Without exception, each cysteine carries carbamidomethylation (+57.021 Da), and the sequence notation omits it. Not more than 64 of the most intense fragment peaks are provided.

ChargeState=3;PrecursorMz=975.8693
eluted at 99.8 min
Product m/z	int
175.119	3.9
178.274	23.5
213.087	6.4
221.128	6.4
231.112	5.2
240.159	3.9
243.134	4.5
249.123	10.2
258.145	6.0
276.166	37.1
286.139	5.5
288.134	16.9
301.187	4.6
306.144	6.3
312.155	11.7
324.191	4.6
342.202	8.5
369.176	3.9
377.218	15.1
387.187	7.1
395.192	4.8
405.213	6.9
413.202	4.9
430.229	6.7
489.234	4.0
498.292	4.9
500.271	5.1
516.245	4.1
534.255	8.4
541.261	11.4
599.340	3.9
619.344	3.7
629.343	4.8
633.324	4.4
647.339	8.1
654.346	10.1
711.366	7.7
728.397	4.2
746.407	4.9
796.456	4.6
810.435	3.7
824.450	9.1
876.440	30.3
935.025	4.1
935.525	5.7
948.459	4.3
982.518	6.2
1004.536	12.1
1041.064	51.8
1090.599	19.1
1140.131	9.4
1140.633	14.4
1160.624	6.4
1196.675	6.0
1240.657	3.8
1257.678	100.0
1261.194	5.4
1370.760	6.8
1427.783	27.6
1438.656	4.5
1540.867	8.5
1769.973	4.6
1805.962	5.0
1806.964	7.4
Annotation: y1+ = 175.119 | int(PD) = 213.087 | a2+ = 221.128 | b2-H2O+ = 231.112 | int(EI) = 243.134 | b2+ = 249.123 | int(TGV) = 258.145 | y2+ = 276.166 | int(GVE) = 286.139 | b3-H2O+ = 288.134 | b3+ = 306.144 | int(VPD) = 312.155 | int(VEI-H2O) = 324.191 | int(VEI) = 342.202 | a4+ = 377.218 | int(TGVE) = 387.187 | b4+ = 405.213 | int(PDVT) = 413.202 | b5-H2O+ = 516.245 | b5+ = 534.255 | int(PDVTQ) = 541.261 | a6+ = 619.344 | y12++ = 629.343 | b6+ = 647.339 | int(PDVTQL) = 654.346 | b7-H2O+ = 728.397 | b7+ = 746.407 | y8+ = 876.440 | y18++ = 935.025 | y18++ M+1 = 935.525 | y9+ = 1004.536 | y20++ = 1041.064 | y21++ = 1090.599 | y22++ = 1140.131 | y22++ M+1 = 1140.633 | y11+ = 1160.624 | y23++ = 1196.675 | y12-NH3+ = 1240.657 | b12+ = 1257.678 | y24++ = 1261.194 | y13+ = 1370.760 | y14+ = 1427.783 | y15+ = 1540.867 | y17+ = 1769.973 | b18-NH3+ = 1805.962 | b18-NH3+ M+1 = 1806.964
Sequence: FTGVEIVVPDVTQLGLPGVKPSSTLDTR (confidence 99%)
Mods: none
Chemical formula: C131H217N33O42
Calculated mass: 2924.5859 Da
Organism: Saccharomyces cerevisiae
Precursor neutral mass: 2924.586 Da
Stretches of unproven order: F1-T2, P9-D10, G18-V19, P21-D26

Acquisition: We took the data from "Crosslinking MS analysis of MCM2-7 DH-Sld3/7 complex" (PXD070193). The origin of the sample is Saccharomyces cerevisiae. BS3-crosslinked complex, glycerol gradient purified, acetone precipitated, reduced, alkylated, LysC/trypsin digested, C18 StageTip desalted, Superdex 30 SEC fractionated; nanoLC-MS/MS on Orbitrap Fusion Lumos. Sample details: run type: fraction series; material: purified MCM2-7 double hexamer-Sld3/Sld7 protein complex; treatment: BS3 crosslinking; dose: 5 mM BS3; extract: tryptic peptides, size exclusion enriched crosslinked peptides; fraction: SEC fraction 9. Protein digestion was performed with trypsin. Instrument used: Orbitrap Fusion Lumos.